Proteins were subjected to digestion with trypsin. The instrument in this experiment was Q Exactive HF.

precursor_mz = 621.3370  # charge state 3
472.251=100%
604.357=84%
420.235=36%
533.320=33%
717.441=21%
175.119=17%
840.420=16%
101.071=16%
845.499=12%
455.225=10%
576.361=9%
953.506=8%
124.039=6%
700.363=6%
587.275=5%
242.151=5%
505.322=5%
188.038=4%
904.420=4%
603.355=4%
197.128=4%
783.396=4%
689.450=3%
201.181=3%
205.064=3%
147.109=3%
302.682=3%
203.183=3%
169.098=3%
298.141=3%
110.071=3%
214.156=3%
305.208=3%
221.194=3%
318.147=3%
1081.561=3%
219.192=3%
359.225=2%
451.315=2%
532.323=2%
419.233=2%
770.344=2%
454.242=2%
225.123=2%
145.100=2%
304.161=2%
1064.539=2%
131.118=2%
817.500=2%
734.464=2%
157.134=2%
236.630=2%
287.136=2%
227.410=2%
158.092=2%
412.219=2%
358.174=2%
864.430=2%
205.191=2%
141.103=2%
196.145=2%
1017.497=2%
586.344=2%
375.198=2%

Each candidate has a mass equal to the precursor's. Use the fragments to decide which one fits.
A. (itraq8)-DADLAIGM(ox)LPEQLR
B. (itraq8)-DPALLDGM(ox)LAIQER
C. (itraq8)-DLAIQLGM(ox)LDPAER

C. Tally of matched b and y ions: 2 for A, 3 for B and 14 for C.

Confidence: 0.99
Fragment assignments:
immonium Q: 101.071
internal-PA-28: 141.103
y1-17: 158.092
internal-PA: 169.098
y1: 175.119
internal-GM(ox): 205.064
internal-IQ-28: 214.156
y4^2+: 236.630
internal-IQ: 242.151
y2-17: 287.136
internal-PAE: 298.141
y2: 304.161
internal-LGM(ox): 318.147
y3-17: 358.174
y3: 375.198
b1: 420.235
y4-18: 454.242
y4-17: 455.225
y4: 472.251
a2: 505.322
b2: 533.320
a3: 576.361
b3-18: 586.344
y5: 587.275
b3: 604.357
a4: 689.450
y6: 700.363
b4: 717.441
y7-64: 783.396
a5: 817.500
y8-64: 840.420
b5: 845.499
y8: 904.420
y9-64: 953.506
y9: 1017.497
y10-64: 1081.561